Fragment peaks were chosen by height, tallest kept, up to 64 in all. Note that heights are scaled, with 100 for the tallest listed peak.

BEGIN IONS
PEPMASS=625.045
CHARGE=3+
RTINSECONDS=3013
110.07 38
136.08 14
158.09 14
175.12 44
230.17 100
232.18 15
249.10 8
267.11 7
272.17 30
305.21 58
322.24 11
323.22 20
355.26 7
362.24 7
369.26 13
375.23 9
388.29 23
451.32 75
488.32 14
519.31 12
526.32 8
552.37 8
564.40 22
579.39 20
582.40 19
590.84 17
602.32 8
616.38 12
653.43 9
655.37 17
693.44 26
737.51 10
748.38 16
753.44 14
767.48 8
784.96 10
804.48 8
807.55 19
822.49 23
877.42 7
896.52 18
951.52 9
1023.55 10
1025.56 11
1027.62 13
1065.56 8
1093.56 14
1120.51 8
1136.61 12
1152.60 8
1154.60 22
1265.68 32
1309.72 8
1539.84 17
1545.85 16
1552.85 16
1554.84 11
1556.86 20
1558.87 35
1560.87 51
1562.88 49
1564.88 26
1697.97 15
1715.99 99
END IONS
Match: (tmtpro)-K(tmtpro)ANEEELK(tmtpro)
Match confidence: secure, 99%
Alternative assignments: none
Formula: C64[13C]21H144N14[15N]6O25
Theoretical neutral mass: 1872.1138 Da
Matched intensity: 24%
Backbone bonds with an ion: 7 of 7
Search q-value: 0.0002
Observed mass: 1872.113 Da
Residues whose order the peaks leave open: none
Matched peaks: 451.32 y1+, 305.21 tag ion, 693.44 y3+, 822.49 y4+, 564.40 y2+, 590.84 b5++, 655.37 b6++, 369.26 b1++, 1136.61 y7+, 737.51 b1+, 951.52 y5+, 1309.72 b6+, 526.32 b4++, 1065.56 y6+, 804.48 y4-H2O+

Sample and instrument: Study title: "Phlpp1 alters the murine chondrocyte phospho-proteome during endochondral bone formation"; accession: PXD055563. Sample species: Mus musculus. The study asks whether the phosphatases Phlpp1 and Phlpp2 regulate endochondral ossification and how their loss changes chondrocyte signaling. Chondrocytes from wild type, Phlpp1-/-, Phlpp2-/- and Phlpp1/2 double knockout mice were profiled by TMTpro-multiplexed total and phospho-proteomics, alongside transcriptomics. Enzymatic digestion was performed using trypsin. Data were collected on Orbitrap Fusion Lumos.